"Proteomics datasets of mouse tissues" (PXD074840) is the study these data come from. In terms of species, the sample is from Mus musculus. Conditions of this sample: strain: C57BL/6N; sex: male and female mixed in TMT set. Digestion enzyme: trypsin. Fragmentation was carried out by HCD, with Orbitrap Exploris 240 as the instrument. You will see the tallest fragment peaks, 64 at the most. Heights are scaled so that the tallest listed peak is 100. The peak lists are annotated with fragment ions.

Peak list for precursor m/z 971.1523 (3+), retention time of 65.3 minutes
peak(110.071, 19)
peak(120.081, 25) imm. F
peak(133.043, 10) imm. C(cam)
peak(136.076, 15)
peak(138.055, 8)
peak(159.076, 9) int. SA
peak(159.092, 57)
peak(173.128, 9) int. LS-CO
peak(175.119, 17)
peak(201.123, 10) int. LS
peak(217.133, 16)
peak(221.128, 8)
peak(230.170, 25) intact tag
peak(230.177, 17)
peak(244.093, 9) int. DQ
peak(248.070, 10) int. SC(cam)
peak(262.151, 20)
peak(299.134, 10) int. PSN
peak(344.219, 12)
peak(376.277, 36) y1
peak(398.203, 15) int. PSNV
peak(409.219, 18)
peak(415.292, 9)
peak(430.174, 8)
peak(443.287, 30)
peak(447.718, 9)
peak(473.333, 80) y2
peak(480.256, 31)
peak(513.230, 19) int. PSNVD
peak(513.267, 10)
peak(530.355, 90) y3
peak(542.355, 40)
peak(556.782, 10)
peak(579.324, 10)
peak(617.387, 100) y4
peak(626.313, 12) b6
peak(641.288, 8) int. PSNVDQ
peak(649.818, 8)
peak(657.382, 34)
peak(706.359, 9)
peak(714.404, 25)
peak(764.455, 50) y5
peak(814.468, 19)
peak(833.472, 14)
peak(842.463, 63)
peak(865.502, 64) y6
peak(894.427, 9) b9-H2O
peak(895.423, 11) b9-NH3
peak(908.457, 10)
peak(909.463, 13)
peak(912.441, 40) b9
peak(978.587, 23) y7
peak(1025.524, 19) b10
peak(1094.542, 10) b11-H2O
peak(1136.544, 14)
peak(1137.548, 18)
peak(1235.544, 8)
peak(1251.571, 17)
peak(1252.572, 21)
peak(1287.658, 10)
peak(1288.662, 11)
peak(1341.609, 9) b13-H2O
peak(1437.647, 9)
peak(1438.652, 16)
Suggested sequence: LPSNVDQSALSC(cam)SLSADGMLTFSGPK(tmt) [0.90]
Modified residues: carbamidomethylation on C12 and a TMT 6/10/11-plex tag on K26
Elemental formula: C121[13C]4H204N31[15N]O43S2
Monoisotopic mass: 2910.4306 Da
Precursor error: +1.5 ppm
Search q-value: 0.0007